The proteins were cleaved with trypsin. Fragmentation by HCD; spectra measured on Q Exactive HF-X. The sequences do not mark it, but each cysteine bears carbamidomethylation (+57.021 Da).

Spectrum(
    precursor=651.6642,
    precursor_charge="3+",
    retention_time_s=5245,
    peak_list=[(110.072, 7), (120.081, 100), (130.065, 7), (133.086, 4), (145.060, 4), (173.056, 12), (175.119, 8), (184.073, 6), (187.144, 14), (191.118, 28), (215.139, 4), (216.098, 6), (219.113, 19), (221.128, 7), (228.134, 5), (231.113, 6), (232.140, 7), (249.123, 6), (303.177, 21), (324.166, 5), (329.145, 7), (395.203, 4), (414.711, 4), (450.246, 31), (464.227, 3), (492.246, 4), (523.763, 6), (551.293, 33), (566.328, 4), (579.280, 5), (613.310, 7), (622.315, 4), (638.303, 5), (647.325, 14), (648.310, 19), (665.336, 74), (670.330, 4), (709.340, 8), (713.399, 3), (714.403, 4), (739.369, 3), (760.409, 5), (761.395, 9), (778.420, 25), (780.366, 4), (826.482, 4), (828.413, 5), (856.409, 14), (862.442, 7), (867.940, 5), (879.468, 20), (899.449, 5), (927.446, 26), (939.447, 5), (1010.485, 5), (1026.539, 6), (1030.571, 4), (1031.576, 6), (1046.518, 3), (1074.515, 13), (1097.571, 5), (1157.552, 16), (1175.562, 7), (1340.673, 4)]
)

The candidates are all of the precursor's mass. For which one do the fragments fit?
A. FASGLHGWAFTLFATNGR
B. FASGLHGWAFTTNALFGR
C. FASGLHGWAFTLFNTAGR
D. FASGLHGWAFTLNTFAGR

FASGLHGWAFTLNTFAGR, choice D.

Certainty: 0.99
Interpreted peaks:
110.072 Imm-H
120.081 Imm-F
145.060 SG internal
175.119 y1
187.144 TL-CO internal
191.118 a2
215.139 TL internal
216.098 NT internal
219.113 b2
221.128 FT-CO internal
228.134 LN internal
231.113 FT-H2O internal
232.140 y2
249.123 FT internal
303.177 y3
324.166 y6-H2O++
395.203 SGLH internal
450.246 y4
464.227 b9++
551.293 y5
579.280 b11-H2O++
613.310 b6
647.325 y6-H2O
648.310 y6-NH3
665.336 y6
670.330 b7
739.369 y13++
760.409 y7-H2O
761.395 y7-NH3
778.420 y7
828.413 a8
856.409 b8
862.442 y8-NH3
867.940 y16++
879.468 y8
899.449 a9
927.446 b9
1026.539 y9
1046.518 a10
1074.515 b10
1097.571 y10
1157.552 b11-H2O
1175.562 b11
1340.673 y12